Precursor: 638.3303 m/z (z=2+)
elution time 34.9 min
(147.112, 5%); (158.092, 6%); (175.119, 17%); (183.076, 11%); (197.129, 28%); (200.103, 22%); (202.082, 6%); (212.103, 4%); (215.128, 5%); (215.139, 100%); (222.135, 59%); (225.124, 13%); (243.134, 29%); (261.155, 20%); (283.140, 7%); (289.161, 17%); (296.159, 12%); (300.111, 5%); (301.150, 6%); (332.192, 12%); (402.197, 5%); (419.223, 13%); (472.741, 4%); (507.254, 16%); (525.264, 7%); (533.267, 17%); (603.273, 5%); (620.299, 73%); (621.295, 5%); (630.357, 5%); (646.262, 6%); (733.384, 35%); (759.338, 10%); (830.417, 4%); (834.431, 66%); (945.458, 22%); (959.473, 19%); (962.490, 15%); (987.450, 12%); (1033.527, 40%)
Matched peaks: a2 215.139; y6 620.299; y8 834.431; y10 1033.527; y7 733.384; b2 243.134; int(AQ) 200.103; y9-17 945.458; y2 261.155; y5 533.267; y9 962.490; y4 419.223; b2-18 225.124; y3 332.192; b3-18 296.159; int(AQT-18) 283.140; b5-18 525.264; int(AQT) 301.150; int(SN) 202.082; y4-17 402.197; y6-17 603.273; y1 147.112; y9-18^2 472.741
Peptide: EIAQTISNSANK - confident
Molecular formula: C52H90N16O21 | Monoisotopic mass: 1274.6466 Da | Matched intensity: 70% | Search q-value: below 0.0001 | Protein match: Prohibitin (KK1_021756, A0A151TM81) | Taxon: Cajanus cajan
Probably mixed in: C(cam)RAEELVEGGR, 2+, precursor 638.31. Ions: y1 175.119; y3 289.161; y6 630.357; b5 646.262; y9 959.473; b8 987.450

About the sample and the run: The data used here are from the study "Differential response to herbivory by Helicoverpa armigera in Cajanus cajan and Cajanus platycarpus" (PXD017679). The sample originates from Cajanus cajan. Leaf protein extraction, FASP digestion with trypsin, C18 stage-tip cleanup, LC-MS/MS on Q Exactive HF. Recorded for this sample: material: leaf. Digestion enzyme: trypsin. Which instrument? Q Exactive HF.